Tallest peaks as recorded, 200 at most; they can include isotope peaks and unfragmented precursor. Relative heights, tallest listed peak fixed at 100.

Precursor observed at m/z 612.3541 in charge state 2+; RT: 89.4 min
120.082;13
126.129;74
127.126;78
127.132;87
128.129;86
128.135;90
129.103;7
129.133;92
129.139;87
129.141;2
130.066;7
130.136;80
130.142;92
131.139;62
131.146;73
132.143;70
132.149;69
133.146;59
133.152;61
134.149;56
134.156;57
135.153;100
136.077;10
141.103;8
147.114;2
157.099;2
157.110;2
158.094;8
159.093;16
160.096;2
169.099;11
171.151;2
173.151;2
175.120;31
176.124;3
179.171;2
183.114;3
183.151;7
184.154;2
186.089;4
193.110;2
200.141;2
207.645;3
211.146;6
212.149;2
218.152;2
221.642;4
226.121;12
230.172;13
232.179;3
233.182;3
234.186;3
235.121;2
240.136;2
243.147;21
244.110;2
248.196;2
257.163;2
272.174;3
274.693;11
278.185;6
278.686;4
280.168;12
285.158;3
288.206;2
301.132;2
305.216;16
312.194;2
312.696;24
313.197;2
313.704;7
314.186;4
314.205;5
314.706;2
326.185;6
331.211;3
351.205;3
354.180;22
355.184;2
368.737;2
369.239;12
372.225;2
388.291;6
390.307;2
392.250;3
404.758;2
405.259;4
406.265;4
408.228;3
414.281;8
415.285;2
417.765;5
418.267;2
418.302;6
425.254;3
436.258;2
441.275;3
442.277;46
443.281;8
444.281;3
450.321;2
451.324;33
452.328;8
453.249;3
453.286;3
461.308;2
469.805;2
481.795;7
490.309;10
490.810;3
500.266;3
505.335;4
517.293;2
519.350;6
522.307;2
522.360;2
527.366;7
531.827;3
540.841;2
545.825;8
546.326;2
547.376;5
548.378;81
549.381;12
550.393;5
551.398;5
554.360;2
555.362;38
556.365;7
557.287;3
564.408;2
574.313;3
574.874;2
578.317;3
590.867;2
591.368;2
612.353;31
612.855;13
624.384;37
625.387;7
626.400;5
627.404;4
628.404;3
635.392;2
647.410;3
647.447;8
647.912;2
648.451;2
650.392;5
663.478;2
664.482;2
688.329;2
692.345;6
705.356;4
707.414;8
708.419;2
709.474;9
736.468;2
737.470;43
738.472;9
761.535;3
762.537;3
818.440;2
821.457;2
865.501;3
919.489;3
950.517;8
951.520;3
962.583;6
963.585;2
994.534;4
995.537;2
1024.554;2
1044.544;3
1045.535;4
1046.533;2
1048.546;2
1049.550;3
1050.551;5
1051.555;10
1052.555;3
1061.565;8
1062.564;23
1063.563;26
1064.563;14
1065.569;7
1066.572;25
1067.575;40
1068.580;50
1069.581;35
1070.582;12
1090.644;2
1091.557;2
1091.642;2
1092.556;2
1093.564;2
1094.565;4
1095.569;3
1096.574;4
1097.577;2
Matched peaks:
y1 175.120
y3 331.211
y4 517.293
y5 574.313
y6 705.356
y7 818.440
b2 519.350
b3 650.392
b4 707.414
b6 950.517
y1-H2O 157.110
y1-NH3 158.094
y2-NH3 257.163
y3-NH3 314.186
y4-NH3 500.266
y5-NH3 557.287
y6-NH3 688.329
precursor++ 612.353
imm W 159.093
cleaved tag 305.216
reporter ion 126.129
reporter ion 127.126
reporter ion 127.132
reporter ion 128.129
reporter ion 128.135
reporter ion 129.133
reporter ion 129.139
reporter ion 129.141
reporter ion 130.136
reporter ion 130.142
reporter ion 131.139
reporter ion 131.146
reporter ion 132.143
reporter ion 132.149
reporter ion 133.146
reporter ion 133.152
reporter ion 134.149
reporter ion 134.156
reporter ion 135.153
imm W 13C 160.096
y1 13C 176.124
precursor++ 13C 612.855
b4 13C 708.419
b6 13C 951.520
Candidate peptides:
1. [TMTpro]-TLMGWGVR	probable
Elemental formula: C49[13C]7H91N13[15N]2O13S; Calculated mass: 1222.6817 Da; Precursor error: +9.8 ppm; Bonds covered: 7 of 7; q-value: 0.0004; Observed mass: 1222.694 Da; Residues the ladder does not order: none

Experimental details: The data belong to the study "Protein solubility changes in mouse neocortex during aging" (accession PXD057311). In terms of species, the sample is from Mus musculus. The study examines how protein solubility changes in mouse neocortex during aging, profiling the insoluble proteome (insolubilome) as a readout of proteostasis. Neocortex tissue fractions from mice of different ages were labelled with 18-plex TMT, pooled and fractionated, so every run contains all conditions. Conditions of this sample: run type: fraction series; material: neocortex; fraction: basic pH fraction 30. The peptides result from digestion with trypsin. Peptides were fragmented with HCD and the spectra were recorded on Orbitrap Exploris 480.